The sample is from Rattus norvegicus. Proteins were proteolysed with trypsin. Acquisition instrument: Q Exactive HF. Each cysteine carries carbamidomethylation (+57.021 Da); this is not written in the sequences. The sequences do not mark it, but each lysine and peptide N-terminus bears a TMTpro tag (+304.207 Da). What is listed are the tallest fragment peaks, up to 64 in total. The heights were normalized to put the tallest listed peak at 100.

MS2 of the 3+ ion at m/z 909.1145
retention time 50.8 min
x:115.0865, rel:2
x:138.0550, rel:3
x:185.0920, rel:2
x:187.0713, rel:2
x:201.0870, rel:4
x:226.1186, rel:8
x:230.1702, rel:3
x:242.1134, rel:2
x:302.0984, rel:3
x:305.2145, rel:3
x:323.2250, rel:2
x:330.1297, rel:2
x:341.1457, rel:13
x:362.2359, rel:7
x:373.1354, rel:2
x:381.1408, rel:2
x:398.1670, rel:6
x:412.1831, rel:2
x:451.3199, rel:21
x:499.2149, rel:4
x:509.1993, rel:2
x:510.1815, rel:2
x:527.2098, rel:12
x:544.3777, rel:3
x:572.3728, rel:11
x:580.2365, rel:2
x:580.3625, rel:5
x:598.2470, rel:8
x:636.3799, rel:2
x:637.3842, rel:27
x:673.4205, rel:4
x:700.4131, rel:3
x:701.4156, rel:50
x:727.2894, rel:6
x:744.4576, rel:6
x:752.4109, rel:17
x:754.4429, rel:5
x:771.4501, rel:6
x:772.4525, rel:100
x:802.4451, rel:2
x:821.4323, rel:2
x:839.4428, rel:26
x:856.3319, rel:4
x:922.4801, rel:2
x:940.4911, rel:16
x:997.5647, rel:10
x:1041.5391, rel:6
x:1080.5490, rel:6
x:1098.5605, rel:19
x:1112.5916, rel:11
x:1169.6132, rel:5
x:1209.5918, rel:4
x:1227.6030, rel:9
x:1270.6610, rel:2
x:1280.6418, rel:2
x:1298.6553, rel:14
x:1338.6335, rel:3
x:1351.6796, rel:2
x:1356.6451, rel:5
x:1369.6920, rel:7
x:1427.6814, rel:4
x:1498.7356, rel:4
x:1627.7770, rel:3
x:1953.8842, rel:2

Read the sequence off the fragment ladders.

Since the precursor at m/z 909.1145 has charge 3+, its neutral mass is 2724.322 Da.

From the C-terminus, the y series, with water plus one proton (19.018) as its origin:
y1 451.3199: +432.3021 = K(+304.21)
y2 580.3625: +129.0426 = E
y3 637.3842: +57.0217 = G
y4 752.4109: +115.0267 = D
y5 839.4428: +87.0319 = S
y6 940.4911: +101.0483 = T
y7 1041.5391: +101.0480 = T
y8 1098.5605: +57.0214 = G
y9 1227.6030: +129.0425 = E
y10 1356.6451: +129.0421 = E
y11 1427.6814: +71.0363 = A
y? 1953.8842: +526.2028 = a gap that this step does not resolve
Last y ion to whole peptide (MH+): 771.44 = a gap that this step does not resolve

b ions in order from the N-terminus, measured from a proton (1.007):
b1 362.2359: +361.2286 = G with the terminal +304.21
b3 572.3728: +210.1369 = a gap, perhaps L/I + P
b4 701.4156: +129.0428 = E
b5 772.4525: +71.0369 = A
b7 997.5647: +225.1122 = a gap, perhaps P + Q
b8 1112.5916: +115.0269 = D
b9 1169.6132: +57.0216 = G
b10 1298.6553: +129.0421 = E
b11 1369.6920: +71.0367 = A
b12 1498.7356: +129.0436 = E
b13 1627.7770: +129.0414 = E

Combined: G[210.1369 Da]EA[225.1122 Da]DGEAEEGTTSDGEK. These steps give only the mass of each gap.

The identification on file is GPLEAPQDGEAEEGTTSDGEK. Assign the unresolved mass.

PL accounts for the 210.1369 gap (calc. 210.137).
PQ accounts for the 225.1122 gap (calc. 225.111).
Whole peptide: calculated 2724.322 Da, measured 2724.322.

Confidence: 0.99
Fragment ions:
187.07 internal GE
201.09 internal EA
226.12 internal PQ
302.10 internal DGE
305.21 tag ion
330.13 internal EAE
341.15 internal PQD
362.24 b1
373.14 internal DGEA
398.17 internal PQDG
412.18 internal APQD
451.32 y1
527.21 internal PQDGE
544.38 a3
572.37 b3
580.36 y2
598.25 internal PQDGEA
637.38 y3
673.42 a4
701.42 b4
744.46 a5
752.41 y4
754.44 b5-H2O
772.45 b5
821.43 y5-H2O
839.44 y5
922.48 y6-H2O
940.49 y6
997.56 b7
1041.54 y7
1080.55 y8-H2O
1098.56 y8
1112.59 b8
1169.61 b9
1209.59 y9-H2O
1227.60 y9
1270.66 a10
1280.64 b10-H2O
1298.66 b10
1338.63 y10-H2O
1351.68 b11-H2O
1356.65 y10
1369.69 b11
1427.68 y11
1498.74 b12
1627.78 b13
1953.88 y16